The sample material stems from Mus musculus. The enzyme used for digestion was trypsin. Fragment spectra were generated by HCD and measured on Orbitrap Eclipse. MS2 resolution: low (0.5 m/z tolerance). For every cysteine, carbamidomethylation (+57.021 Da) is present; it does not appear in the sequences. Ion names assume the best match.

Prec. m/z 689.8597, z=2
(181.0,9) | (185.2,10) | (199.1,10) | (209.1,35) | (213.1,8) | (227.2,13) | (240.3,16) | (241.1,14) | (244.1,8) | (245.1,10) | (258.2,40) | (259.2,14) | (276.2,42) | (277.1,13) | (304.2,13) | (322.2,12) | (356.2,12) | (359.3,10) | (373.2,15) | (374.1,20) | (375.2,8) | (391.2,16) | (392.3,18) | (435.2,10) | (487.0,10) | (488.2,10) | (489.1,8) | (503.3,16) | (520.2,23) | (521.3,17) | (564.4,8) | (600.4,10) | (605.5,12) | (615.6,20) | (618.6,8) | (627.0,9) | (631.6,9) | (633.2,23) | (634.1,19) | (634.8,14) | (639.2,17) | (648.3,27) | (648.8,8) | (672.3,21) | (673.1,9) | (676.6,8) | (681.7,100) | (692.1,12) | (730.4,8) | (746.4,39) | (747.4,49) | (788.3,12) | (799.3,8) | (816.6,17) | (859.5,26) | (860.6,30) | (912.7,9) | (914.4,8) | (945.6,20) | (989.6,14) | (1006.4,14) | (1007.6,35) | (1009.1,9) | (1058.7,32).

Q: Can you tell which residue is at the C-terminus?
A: Lysine (K)

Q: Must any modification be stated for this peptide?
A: No.

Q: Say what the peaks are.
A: y2 +EK at 276.2 | y3 +D at 391.2 | y5 +LE at 633.2 | y6 +L at 746.4 | y8 +FL at 1006.4 | b2 +KE at 258.2 | b3 +D at 373.2 | b3-NH3 at 356.2 | b4-NH3 at 503.3 | y4 or b4 at 520.2 | y7 or b7 at 859.5 | parent-NH3^2+ at 681.7

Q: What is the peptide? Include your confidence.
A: KEDFLLLEDEK, 0.99

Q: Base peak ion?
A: Ion parent-NH3^2+ is the peak at m/z 681.7: the whole peptide after loss of ammonia.

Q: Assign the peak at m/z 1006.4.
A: The peak at m/z 1006.4 is assigned to y8, which represents the last 8 residues (FLLLEDEK), charge 1+.

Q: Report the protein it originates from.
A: G2 and S phase-expressed protein 1 (Gtse1, Q8R080), residues 7 to 17.

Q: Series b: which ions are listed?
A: b2 and b3.